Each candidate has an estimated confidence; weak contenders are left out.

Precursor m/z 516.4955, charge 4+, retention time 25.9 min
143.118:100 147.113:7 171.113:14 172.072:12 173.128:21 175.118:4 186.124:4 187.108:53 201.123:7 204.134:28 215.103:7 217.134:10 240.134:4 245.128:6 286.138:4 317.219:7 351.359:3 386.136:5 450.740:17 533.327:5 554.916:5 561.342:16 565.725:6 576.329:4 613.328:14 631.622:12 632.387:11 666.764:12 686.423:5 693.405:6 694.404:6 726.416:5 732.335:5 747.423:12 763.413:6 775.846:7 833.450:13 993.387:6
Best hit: GIDVQSHC(cam)EHHMAPFLGK
Confidence: very strong, 99%
Modified residues: carbamidomethylation on C8 | Precursor mass error: +0.8 ppm | Intensity explained: 67% | Backbone bonds with an ion: 11 of 17 | Protein's organism: Caulobacter vibrioides | Observed mass: 2061.953 Da | Order not shown by the fragments: G1-I2, V4-Q5, H7-H10, P14-F15
Marked peaks: 143.118 a2, 147.113 y1, 171.113 b2, 186.124 y2-18, 187.108 y2-17, 204.134 y2, 215.103 internal-DV, 217.134 internal-PF-28, 245.128 internal-PF, 286.138 b3, 317.219 y3, 450.740 y8^2+, 561.342 y5, 631.622 y16^3+, 632.387 y6, 732.335 y12^2+, 763.413 y7, 775.846 y13^2+

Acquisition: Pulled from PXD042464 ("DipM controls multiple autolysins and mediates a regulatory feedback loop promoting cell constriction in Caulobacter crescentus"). Material from Caulobacter vibrioides was analysed. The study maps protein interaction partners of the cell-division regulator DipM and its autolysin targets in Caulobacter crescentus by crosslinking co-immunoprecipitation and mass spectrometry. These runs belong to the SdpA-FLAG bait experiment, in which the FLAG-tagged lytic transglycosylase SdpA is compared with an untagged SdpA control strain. Conditions of this sample: strain: NA1000 derivative; material: cells; extract: anti-FLAG co-immunoprecipitation after formaldehyde crosslinking. Enzyme: trypsin. Acquisition details: instrument Q Exactive Plus, fragmentation HCD.